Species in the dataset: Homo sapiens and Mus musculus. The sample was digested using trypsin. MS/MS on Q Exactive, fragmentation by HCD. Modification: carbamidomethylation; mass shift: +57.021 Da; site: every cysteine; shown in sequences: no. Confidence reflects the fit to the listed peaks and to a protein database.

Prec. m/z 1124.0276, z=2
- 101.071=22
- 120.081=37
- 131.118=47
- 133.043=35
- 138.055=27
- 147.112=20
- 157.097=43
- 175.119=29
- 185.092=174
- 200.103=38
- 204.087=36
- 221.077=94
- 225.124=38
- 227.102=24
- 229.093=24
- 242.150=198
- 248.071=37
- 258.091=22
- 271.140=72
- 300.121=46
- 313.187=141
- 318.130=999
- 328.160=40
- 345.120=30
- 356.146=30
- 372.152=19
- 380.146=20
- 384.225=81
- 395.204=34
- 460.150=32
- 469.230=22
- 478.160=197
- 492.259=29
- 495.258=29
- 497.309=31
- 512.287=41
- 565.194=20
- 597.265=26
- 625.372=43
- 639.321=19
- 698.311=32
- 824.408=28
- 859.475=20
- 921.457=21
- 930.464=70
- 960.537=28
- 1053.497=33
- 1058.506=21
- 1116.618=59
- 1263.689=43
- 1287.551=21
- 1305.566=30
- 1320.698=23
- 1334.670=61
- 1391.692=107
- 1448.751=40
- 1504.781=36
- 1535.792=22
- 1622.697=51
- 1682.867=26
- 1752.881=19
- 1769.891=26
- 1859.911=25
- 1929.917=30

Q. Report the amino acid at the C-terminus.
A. Aspartate [D].

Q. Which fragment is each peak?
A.
221.077 → y2
318.130 → y3
478.160 → y4
565.194 → y5
1287.551 → y12
1622.697 → y15
242.150 → b2
313.187 → b3
384.225 → b4
512.287 → b5
625.372 → b6
859.475 → b8
960.537 → b9
1116.618 → b11
1263.689 → b12
1320.698 → b13
1448.751 → b14
1535.792 → b15
1682.867 → b16
1769.891 → b17
1929.917 → b18
300.121 → y3-18
460.150 → y4-18
225.124 → b2-17
495.258 → b5-17
1752.881 → b17-17
157.097 → internal-GV
185.092 → internal-PS
200.103 → internal-QA
248.071 → internal-SC
258.091 → internal-CP
271.140 → internal-QAA
395.204 → internal-HTGV
492.259 → internal-PHTGV
639.321 → internal-PHTGVF
101.071 → imm Q
120.081 → imm F
133.043 → imm C(cam)

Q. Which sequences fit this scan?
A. LQAAQLPHTGVFGQSFSCPSD
ID confidence: very high, 99%

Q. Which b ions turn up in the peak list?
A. b2, b3, b4, b5, b6, b8, b9, b11, b12, b13, b14, b15, b16, b17 and b18.

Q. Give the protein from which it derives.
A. Macrosialin (CD68, P34810, Homo sapiens), residues 297 to 317.